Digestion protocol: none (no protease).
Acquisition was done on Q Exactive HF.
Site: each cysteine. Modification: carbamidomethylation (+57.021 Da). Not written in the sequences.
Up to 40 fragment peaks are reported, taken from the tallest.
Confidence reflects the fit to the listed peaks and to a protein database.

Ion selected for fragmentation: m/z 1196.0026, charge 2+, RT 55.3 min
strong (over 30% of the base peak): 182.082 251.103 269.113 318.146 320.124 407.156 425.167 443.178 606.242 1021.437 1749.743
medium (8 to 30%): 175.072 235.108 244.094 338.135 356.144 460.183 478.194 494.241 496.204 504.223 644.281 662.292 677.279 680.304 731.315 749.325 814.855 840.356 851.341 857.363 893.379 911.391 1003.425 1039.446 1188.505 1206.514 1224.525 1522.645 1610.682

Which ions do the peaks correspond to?
175.072 is int(SS), 182.082 is y1, 235.108 is b2, 251.103 is y2-H2O, 269.113 is y2, 318.146 is b3-H2O, 338.135 is y3-H2O, 356.144 is y3, 425.167 is y4-H2O, 443.178 is y4, 504.223 is b4-H2O, 606.242 is y5, 662.292 is b6-H2O, 677.279 is y6, 680.304 is b6, 749.325 is b7-H2O, 851.341 is y8, 893.379 is b9-H2O, 911.391 is b9, 1021.437 is b10-H2O, 1039.446 is b10, 1206.514 is b12-H2O, 1224.525 is b12, 1522.645 is b15-H2O, 1610.682 is b16-NH3

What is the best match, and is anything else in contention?
FSTWGTSGSQGQSTQSSAYSSSY
ID confidence: firm

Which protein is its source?
YTH domain-containing family protein 3 (YTHDF3, Q7Z739), residues 133 to 155.

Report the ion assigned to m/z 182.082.
The m/z 182.082 peak is y1, meaning the last residue (Y), charge 1+.